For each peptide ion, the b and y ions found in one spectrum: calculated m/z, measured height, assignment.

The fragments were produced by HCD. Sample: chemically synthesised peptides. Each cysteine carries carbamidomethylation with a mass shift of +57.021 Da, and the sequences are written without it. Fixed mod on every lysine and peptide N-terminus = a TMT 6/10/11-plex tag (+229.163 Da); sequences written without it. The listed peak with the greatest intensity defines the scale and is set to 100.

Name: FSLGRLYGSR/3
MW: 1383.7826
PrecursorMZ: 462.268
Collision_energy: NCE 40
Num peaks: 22
175.1190 77 y1
241.6215 1 y4^2
262.1510 9 y2
319.1725 56 y3
376.2141 2 y6^2
377.2386 47 b1
395.7423 40 b5^2
404.7249 5 y7^2
452.2843 8 b6^2
461.2669 8 y8^2
464.2707 100 b2
482.2358 92 y4
504.7829 20 y9^2
533.8160 7 b7^2
562.3267 16 b8^2
577.3547 33 b3
595.3198 62 y5
605.8427 17 b9^2
634.3762 32 b4
808.4424 2 y7
921.5265 1 y8
1008.5585 4 y9

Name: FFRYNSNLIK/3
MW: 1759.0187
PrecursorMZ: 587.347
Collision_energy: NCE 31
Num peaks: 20
245.1835 2 y2^2
340.7077 18 b3^2
376.2757 100 y1
377.2386 8 b1
479.2608 10 b5^2
489.3598 71 y2
522.7769 8 b6^2
524.3070 8 b2
579.7983 29 b7^2
602.4438 27 y3
618.8668 2 y8^2
636.3403 33 b8^2
692.4009 14 y9^2
692.8824 31 b9^2
716.4868 14 y4
917.5618 4 y6
1080.6251 6 y7
1158.5894 4 b7
1271.6735 4 b8
1384.7574 4 b9

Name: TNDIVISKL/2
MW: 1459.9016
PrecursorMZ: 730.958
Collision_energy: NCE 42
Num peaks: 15
331.2179 14 b1
445.2608 7 b2
489.3598 10 y2
560.2878 100 b3
576.3918 31 y3
665.4108 2 b8^2
673.3718 36 b4
689.4759 18 y4
772.4402 34 b5
788.5443 13 y5
885.5243 11 b6
901.6284 8 y6
972.5563 4 b7
1016.6553 1 y7
1130.6982 2 y8

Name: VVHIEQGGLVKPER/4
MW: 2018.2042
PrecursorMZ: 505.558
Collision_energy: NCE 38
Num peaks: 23
175.1190 22 y1
283.1866 59 b3^2
329.2386 27 b1
339.7286 8 b4^2
379.7397 5 y4^2
401.2143 15 y3
404.2499 14 b5^2
428.3070 100 b2
468.2792 3 b6^2
485.8160 3 y6^2
496.7899 3 b7^2
514.3267 8 y7^2
525.3007 5 b8^2
542.8375 37 y8^2
565.3660 80 b3
606.8668 30 y9^2
671.3880 34 y10^2
678.4500 3 b4
727.9301 5 y11^2
758.4722 3 y4
807.4926 3 b5
857.5406 3 y5
1084.6676 2 y8

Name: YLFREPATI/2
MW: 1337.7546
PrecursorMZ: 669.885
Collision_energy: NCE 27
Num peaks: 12
233.1496 41 y2
393.2336 33 b1
401.2395 28 y4
405.2472 9 b4^2
469.7685 100 b5^2
506.3176 29 b2
530.2820 11 y5
553.8134 38 b7^2
604.3373 99 b8^2
833.4516 15 y7
938.5297 13 b5
946.5356 35 y8

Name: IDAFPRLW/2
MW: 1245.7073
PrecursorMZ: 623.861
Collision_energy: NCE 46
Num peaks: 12
205.0972 13 y1
318.1812 7 y2
343.2543 13 b1
458.2812 100 b2
465.2740 5 b6^2
474.2823 21 y3
529.3184 83 b3
571.3351 18 y4
676.3867 49 b4
718.4035 10 y5
773.4395 4 b5
789.4406 48 y6

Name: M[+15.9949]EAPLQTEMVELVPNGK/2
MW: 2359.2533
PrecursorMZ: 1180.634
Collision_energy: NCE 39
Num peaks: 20
376.2757 7 y1
377.2056 4 b1
433.2972 10 y2
506.2482 9 b2
547.3401 2 y3
577.2853 11 b3
644.3929 100 y4
743.4613 12 y5
787.4221 3 b5
856.5453 6 y6
915.4807 4 b6
985.5880 5 y7
1084.6564 2 y8
1145.5710 2 b8
1215.6969 2 y9
1276.6115 2 b9
1344.7395 1 y10
1375.6799 1 b10
1445.7871 1 y11
1504.7225 2 b11